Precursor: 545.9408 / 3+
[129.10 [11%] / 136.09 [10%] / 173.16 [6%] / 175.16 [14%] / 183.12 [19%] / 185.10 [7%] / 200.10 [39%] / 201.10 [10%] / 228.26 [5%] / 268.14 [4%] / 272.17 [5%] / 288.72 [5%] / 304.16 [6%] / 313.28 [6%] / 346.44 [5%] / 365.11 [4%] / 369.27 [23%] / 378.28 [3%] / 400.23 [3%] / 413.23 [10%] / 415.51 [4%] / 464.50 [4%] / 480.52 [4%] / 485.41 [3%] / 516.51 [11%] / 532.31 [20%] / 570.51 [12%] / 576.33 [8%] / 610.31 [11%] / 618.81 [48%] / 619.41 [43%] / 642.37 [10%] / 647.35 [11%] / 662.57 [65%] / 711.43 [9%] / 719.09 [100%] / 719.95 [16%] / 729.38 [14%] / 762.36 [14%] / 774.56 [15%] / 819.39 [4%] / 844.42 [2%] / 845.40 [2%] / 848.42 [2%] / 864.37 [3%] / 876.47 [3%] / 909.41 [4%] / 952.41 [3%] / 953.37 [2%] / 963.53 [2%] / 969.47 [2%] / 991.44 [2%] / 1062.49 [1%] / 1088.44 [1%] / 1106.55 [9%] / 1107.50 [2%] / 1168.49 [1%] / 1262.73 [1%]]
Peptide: AQLSPGLYDDSSARR
Probability: 0.99
Elemental formula: C68H110N22O25
Monoisotopic mass: 1634.8012 Da
Matched intensity: 52%
Bond coverage: 8 of 14
Source protein: Nuclear receptor corepressor 1 (Ncor1, Q60974)
Location: 1478-1492
Taxon: Mus musculus
Precursor neutral mass: 1634.801 Da
Order not fixed by the main ion series: A1-Q2, G6-L7, Y8-D9, S11-R14
Labelled peaks: 719.09 (y13 2+), 662.57 (y12 2+), 618.81 (y11 2+), 200.10 (b2), 183.12 (b2-NH3), 175.16 (y1), 570.51 (y10 2+), 136.09 (imm Y), 413.23 (y11 3+), 576.33 (y5), 288.72 (y5 2+), 346.44 (y6 2+), 485.41 (y8 2+), 400.23 (b4), 952.41 (y8-NH3), 969.47 (y8), 953.37 (y8-NH3 13C)

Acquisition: The specimen is from Mus musculus. Experimental condition: strain: TX1072 female embryonic stem cell line or derived clone; material: embryonic stem cell nuclear extract; extract: anti-FLAG immunoprecipitation, on-bead digest. Cleaved with trypsin. Data were collected with HCD fragmentation on Orbitrap Fusion. The fragment scans are low resolution (about ±0.5 m/z).